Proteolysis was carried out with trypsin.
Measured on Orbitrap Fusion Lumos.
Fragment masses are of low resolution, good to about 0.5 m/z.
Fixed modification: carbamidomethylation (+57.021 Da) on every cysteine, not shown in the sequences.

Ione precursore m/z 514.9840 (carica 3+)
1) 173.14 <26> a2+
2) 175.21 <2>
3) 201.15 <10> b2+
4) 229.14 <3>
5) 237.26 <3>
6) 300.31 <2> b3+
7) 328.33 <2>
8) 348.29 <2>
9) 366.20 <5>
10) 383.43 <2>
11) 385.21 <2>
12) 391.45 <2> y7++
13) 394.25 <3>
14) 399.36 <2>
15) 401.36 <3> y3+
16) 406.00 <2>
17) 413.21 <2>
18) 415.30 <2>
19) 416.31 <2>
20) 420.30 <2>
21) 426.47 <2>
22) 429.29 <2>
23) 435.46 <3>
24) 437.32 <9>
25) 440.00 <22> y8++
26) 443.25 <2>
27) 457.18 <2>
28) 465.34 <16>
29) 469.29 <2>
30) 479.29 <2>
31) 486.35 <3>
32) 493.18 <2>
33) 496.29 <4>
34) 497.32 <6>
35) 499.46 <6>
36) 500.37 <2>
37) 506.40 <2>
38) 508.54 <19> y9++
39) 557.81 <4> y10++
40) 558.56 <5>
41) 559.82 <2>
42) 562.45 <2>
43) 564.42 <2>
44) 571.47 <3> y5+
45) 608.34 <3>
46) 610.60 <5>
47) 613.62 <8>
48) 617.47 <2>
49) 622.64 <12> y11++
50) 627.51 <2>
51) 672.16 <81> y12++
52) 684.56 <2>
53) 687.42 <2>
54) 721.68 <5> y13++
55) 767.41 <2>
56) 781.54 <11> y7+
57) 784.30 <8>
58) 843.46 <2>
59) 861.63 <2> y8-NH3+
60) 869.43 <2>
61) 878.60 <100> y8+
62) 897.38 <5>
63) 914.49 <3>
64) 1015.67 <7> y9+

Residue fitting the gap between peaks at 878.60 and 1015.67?
The residue matching the gap of 137.07 is histidine (H), residue mass 137.06.

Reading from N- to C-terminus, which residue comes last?
Arginine (R).

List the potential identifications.
1. TVVEVHPPLAVLLR - confident

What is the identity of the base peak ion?
The ion at m/z 878.60 is y8+, corresponding to the last 8 residues (PPLAVLLR), charge 1+.

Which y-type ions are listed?
y3, y5, y7, y8, y9, y10, y11, y12 and y13.

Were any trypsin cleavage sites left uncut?
Zero.